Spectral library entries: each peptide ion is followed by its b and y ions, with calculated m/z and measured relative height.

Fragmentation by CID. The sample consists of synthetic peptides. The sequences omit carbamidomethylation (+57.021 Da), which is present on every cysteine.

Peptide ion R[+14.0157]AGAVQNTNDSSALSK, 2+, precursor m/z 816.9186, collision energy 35
234.145: 6 [y2]
299.183: 2 [b3]
347.229: 10 [y3]
370.220: 4 [b4]
406.722: 1 [b8 2+]
418.266: 8 [y4]
469.288: 16 [b5]
505.298: 11 [y5]
521.257: 10 [b10 2+]
564.773: 9 [b11 2+]
582.778: 5 [y11 2+]
592.330: 55 [y6]
597.347: 19 [b6]
608.289: 5 [b12 2+]
632.312: 1 [y12 2+]
643.808: 10 [b13 2+]
700.350: 5 [b14 2+]
707.357: 6 [y7]
711.390: 11 [b7]
731.860: 3 [y15 2+]
743.866: 9 [b15 2+]
922.448: 5 [y9]
926.480: 11 [b9]
1036.491: 6 [y10]
1041.507: 100 [b10]
1128.539: 17 [b11]
1164.549: 2 [y11]
1215.571: 16 [b12]
1263.618: 2 [y12]
1286.608: 46 [b13]
1391.676: 3 [y14]
1399.692: 57 [b14]
1462.713: 3 [y15]
1486.724: 18 [b15]

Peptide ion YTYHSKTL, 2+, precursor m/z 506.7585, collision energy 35
233.150: 27 [y2]
265.118: 20 [b2]
293.171: 5 [y5 2+]
361.245: 5 [y3]
374.703: 52 [y6 2+]
390.687: 9 [b6 2+]
425.227: 20 [y7 2+]
428.182: 25 [b3]
441.211: 84 [b7 2+]
448.277: 32 [y4]
565.241: 20 [b4]
585.336: 36 [y5]
652.273: 14 [b5]
748.399: 68 [y6]
780.367: 100 [b6]
849.446: 9 [y7]
881.415: 11 [b7]

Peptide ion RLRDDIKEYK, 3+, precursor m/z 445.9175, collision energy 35
147.113: 5 [y1]
271.164: 38 [b4 2+]
310.176: 83 [y2]
328.677: 100 [b5 2+]
340.703: 5 [y5 2+]
385.219: 8 [b6 2+]
426.294: 10 [b3]
439.219: 2 [y3]
449.267: 27 [b7 2+]
513.788: 100 [b8 2+]
541.320: 8 [b4]
595.320: 70 [b9 2+]
656.347: 5 [b5]
680.398: 12 [y5]
795.425: 5 [y6]

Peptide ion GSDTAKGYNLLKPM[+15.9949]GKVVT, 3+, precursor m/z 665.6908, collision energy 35
219.134: 7 [y2]
361.135: 4 [b4]
374.207: 11 [y7 2+]
432.173: 13 [b5]
438.255: 18 [y8 2+]
447.701: 7 [b9 2+]
503.319: 4 [y5]
504.243: 18 [b10 2+]
551.339: 11 [y10 2+]
560.267: 16 [b6]
608.360: 7 [y11 2+]
617.289: 58 [b7]
624.833: 4 [b12 2+]
650.354: 18 [y6]
673.359: 7 [b13 2+]
689.892: 11 [y12 2+]
718.403: 29 [y13 2+]
746.877: 7 [b14 2+]
747.407: 100 [y7]
775.388: 7 [b15 2+]
780.352: 9 [b8]
782.450: 33 [y14 2+]
817.969: 22 [y15 2+]
839.435: 96 [b16 2+]
868.492: 7 [y16 2+]
875.502: 20 [y8]
888.969: 91 [b17 2+]
894.395: 27 [b9]
926.006: 7 [y17 2+]
938.503: 38 [b18 2+]
988.586: 4 [y9]
1007.479: 36 [b10]
1120.563: 64 [b11]
1248.658: 13 [b12]